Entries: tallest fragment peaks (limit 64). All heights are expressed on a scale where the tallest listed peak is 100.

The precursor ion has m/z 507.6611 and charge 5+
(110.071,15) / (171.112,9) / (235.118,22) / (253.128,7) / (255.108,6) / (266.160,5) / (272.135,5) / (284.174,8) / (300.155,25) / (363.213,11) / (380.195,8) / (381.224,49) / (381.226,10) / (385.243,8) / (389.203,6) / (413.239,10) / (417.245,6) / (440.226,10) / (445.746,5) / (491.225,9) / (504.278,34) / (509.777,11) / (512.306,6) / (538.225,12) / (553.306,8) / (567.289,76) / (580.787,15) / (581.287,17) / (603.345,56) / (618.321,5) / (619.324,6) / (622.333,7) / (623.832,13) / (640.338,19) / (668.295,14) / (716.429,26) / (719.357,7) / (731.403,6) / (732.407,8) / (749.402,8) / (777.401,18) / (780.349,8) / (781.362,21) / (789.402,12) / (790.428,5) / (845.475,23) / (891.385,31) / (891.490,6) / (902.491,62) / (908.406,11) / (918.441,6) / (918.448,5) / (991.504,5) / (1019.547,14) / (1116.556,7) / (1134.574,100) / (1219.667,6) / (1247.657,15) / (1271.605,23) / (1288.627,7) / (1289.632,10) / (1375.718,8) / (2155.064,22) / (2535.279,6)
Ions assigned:
mz,ion
284.174,y2
381.224,y3
668.295,y6
918.441,y8
580.787,y10^2
1288.627,y11
272.135,b2
440.226,b4
553.306,b5
640.338,b6
777.401,b7
389.203,b7^2
445.746,b8^2
509.777,b9^2
567.289,b10^2
623.832,b11^2
991.504,b17^2
266.160,y2-H2O
363.213,y3-H2O
1271.605,y11-NH3
255.108,b2-NH3
622.333,b6-H2O
380.195,b7-H2O^2
1116.556,b10-NH3
749.402,a7
110.071,imm H
581.287,y10^2 isotope
1289.632,y11 isotope
Candidate peptides:
  DRPALSHLQDIQLEHIDGDPHK | 0.99
Modifications: none; Mass error: +0.7 ppm; Measured neutral mass: 2533.269 Da; Order taken from the database: D1-R2, P3-A4, L13-E14, H15-I16, G18-D19, H21-K22

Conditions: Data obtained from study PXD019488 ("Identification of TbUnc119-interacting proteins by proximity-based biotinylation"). Source organism: Trypanosoma brucei. The study seeks binding partners of the cargo carrier protein Unc119 in Trypanosoma brucei, to test for a lipidated intraflagellar transport pathway. BioID2 biotin ligase was fused to the N- or C-terminus of TbUnc119 and expressed from a cumate-inducible system in procyclic cells. Biotinylated proteins were affinity-purified and identified by LC-MS/MS with emPAI scoring. Conditions of this sample: strain: procyclic form; material: cells; genotype: N-terminal BioID2 fusion of TbUnc119 (3HA-BioID2-TbUnc119), cumate-inducible; treatment: proximity biotinylation bait: TbUnc119; extract: streptavidin affinity-purified biotinylated proteins, on-bead trypsin digest. enzyme=trypsin. Measured on TripleTOF 5600.